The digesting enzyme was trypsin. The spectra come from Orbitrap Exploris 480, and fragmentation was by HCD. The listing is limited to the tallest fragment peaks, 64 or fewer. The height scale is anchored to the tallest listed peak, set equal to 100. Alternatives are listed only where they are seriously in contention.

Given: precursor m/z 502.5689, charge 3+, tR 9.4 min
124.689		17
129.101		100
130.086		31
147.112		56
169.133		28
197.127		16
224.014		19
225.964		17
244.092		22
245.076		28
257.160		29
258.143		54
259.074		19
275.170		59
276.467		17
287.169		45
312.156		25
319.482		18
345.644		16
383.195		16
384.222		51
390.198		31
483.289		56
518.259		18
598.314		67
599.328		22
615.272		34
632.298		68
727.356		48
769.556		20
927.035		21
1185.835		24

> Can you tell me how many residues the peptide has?
13 residues in total.

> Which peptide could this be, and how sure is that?
KSAPVDEM[Oxidation]NQDQK [0.99]

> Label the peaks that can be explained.
129.101 is y1-H2O, 130.086 is y1-NH3, 147.112 is y1, 169.133 is PV-CO internal, 197.127 is PV internal, 244.092 is QD internal, 245.076 is DE internal, 257.160 is y2-H2O, 258.143 is y2-NH3, 275.170 is y2, 287.169 is b3, 312.156 is PVD internal, 384.222 is b4, 390.198 is y3, 483.289 is b5, 518.259 is y4, 598.314 is b6, 615.272 is y5-NH3, 632.298 is y5, 727.356 is b7

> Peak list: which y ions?
y1, y2, y3, y4 and y5.

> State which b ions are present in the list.
b3, b4, b5, b6 and b7.

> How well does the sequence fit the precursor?
The theoretical value, m/z 502.5682, yields a relative error of +1.4 ppm.

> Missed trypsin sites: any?
Count: 1. Location: after K1.